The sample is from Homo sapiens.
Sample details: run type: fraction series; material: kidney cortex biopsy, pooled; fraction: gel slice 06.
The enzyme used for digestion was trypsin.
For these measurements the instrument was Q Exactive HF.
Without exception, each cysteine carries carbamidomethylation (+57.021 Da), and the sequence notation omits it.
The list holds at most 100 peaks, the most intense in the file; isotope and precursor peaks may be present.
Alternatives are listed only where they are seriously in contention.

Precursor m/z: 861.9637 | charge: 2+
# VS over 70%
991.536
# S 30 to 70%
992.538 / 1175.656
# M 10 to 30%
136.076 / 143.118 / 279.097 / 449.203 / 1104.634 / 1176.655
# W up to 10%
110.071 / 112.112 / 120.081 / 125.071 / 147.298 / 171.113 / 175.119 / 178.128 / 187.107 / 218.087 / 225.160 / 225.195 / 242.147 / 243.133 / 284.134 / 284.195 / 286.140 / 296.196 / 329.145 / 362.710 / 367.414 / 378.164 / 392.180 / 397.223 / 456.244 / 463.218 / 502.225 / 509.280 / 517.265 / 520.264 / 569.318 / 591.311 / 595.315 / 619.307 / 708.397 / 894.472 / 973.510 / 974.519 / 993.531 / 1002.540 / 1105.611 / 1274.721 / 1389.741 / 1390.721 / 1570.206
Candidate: GLYDVALPWLSSVFR - 99%
PTMs: none
Molecular formula: C83H123N19O21
Monoisotopic mass: 1721.9141 Da
Error: -0.7 ppm
Share of listed intensity explained: 81%
Bond coverage: 10 of 14
Species: Homo sapiens
Neutral mass: 1721.913 Da
Order not fixed by the main ion series: G1-L2, S11-F14
Labelled peaks: y1 +R (175.119) | y5 (595.315) | y6 +L (708.397) | y7 +W (894.472) | y8 +P (991.536) | y9 +L (1104.634) | y10 +A (1175.656) | y11 +V (1274.721) | y12 +D (1389.741) | b2 +GL (171.113) | b4 +YD (449.203) | b6 +VA (619.307) | y8-18 (973.510) | y8-17 (974.519) | a2 (143.118) | a6 (591.311) | SV internal (187.107) | YD internal (279.097) | VAL internal (284.195) | DVA internal (286.140) | YDV internal (378.164) | LYD internal (392.180) | LPW internal (397.223) | F immonium (120.081) | Y immonium (136.076) | y8+i (992.538) | y10+i (1176.655)